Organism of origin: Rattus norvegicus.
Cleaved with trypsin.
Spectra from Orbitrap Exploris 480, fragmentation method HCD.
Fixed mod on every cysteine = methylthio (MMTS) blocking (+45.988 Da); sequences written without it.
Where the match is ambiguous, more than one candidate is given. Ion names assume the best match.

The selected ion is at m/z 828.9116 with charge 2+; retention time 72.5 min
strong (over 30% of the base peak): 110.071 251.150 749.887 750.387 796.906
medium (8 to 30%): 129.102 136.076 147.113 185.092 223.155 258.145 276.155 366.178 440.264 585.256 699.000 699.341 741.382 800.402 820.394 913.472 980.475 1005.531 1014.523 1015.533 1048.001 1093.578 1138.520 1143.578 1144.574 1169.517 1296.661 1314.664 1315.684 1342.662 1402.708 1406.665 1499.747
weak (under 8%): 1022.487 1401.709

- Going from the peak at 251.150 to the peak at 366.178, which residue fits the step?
  The match is aspartate (D): gap 115.028, residue mass 115.027.

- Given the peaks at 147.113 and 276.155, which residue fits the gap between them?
  The peaks are 129.042 apart, matching glutamate (E) with residue mass 129.043.

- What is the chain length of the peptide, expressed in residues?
  Length: 13 residues.

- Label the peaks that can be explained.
  y1: 147.113
y2: 276.155
y11: 1406.665
b2: 251.150
b3: 366.178
b9: 1169.517
b9^2: 585.256
y1-18: 129.102
y2-18: 258.145
y11-64: 1342.662
a2: 223.155
prec-64^2: 796.906
prec-17^2: 820.394
imm H: 110.071

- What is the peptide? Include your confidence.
  - HLDLENNWM(+15.99)LVEK: confident, 99%

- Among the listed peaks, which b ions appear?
  b2, b3 and b9.

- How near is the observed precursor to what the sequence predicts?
  The error is +6.6 ppm, given a calculated m/z of 828.9061.